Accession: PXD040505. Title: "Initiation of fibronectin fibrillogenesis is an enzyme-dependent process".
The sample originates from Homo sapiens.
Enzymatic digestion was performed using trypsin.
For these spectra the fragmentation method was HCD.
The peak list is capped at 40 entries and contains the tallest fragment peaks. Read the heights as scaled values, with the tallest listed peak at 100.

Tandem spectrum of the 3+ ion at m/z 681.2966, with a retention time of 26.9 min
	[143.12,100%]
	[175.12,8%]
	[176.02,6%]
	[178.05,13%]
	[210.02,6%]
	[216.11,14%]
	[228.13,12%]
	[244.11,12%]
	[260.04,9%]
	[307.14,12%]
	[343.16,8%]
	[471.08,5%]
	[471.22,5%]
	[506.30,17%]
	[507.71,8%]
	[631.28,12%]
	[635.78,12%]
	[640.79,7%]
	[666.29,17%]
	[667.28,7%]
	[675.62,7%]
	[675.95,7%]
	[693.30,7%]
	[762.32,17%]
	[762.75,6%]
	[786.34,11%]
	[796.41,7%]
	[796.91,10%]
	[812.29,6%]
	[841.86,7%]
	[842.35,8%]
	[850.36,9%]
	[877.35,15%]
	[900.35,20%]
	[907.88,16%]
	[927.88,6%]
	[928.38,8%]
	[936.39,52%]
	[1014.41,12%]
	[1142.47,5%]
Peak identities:
- a1, 143.12
- y1, 175.12
- b2, 228.13
- b3, 343.16
- b4, 471.22
- y8++, 507.71
- y5, 631.28
- y10++, 635.78
- b10++, 640.79
- precursor-NH3+++, 675.62
- y11++, 693.30
- y6, 762.32
- y12++, 786.34
- y13-NH3++, 841.86
- y13-NH3++ isotope, 842.35
- y13++, 850.36
- y7, 877.35
- y14++, 907.88
- y15-NH3++, 927.88
- y15-NH3++ isotope, 928.38
- y15++, 936.39
- y8, 1014.41
- y9, 1142.47
Peptide: [+57.0215]-IGDQWDKQHDMGHMMR
Chance of being right: 85%
Competing matches: something unlisted, 15%
Elemental formula: C84H128N28O26S3 | Calculated monoisotopic mass: 2040.8717 Da | Error: -1.8 ppm | Bond coverage: 12 of 15 | Protein's organism: Homo sapiens | Order not fixed by the main ion series: G12-M15